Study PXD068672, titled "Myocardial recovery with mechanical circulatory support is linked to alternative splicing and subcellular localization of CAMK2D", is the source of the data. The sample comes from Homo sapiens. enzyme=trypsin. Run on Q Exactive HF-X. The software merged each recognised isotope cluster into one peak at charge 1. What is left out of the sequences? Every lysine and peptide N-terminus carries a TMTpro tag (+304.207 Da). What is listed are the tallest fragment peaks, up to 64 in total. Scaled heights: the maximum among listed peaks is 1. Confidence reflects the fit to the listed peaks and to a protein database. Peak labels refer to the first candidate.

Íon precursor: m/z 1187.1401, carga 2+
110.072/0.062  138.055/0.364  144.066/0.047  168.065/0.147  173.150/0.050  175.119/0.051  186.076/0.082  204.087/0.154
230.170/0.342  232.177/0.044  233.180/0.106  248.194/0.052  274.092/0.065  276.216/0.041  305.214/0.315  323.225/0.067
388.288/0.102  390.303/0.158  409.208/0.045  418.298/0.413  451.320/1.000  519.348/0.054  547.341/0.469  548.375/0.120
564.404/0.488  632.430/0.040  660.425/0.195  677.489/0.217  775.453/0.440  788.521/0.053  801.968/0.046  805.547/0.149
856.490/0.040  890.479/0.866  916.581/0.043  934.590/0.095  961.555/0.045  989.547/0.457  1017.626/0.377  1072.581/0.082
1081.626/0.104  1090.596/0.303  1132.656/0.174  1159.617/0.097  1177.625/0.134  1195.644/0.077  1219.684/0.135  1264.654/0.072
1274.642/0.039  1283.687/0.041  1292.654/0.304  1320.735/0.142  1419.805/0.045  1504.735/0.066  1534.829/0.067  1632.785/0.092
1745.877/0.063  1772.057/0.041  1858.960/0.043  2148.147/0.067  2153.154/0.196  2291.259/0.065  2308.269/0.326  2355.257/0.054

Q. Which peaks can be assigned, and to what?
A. 305.21 [whole tag]; 390.30 [a1]; 418.30 [b1]; 451.32 [y1]; 519.35 [a2]; 547.34 [b2]; 564.40 [y2]; 632.43 [a3]; 660.43 [b3]; 677.49 [y3]; 775.45 [b4]; 788.52 [y4-NH3]; 805.55 [y4]; 890.48 [b5]; 916.58 [y5-H2O]; 934.59 [y5]; 961.56 [a6]; 989.55 [b6]; 1017.63 [y6-CH4SO]; 1072.58 [b7-H2O]; 1081.63 [y6]; 1090.60 [b7]; 1132.66 [y7-CH4SO]; 1159.62 [b8-H2O]; 1177.63 [b8]; 1219.68 [y8-CH4SO]; 1264.65 [a9]; 1274.64 [b9-H2O]; 1283.69 [y8]; 1292.65 [b9]; 1320.74 [y9-CH4SO]; 1419.81 [y10-CH4SO]; 1504.74 [b11-CH4SO]; 1534.83 [y11-CH4SO]; 1632.79 [b12-CH4SO]; 1745.88 [b13-CH4SO]; 1858.96 [b14-CH4SO]

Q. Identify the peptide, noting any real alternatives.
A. LELDDVTSN[Deamidated]M[Oxidation]EQIIK - very strong, 99%

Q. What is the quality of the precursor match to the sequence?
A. The error is +0.6 ppm relative to the theoretical m/z of 1187.1394.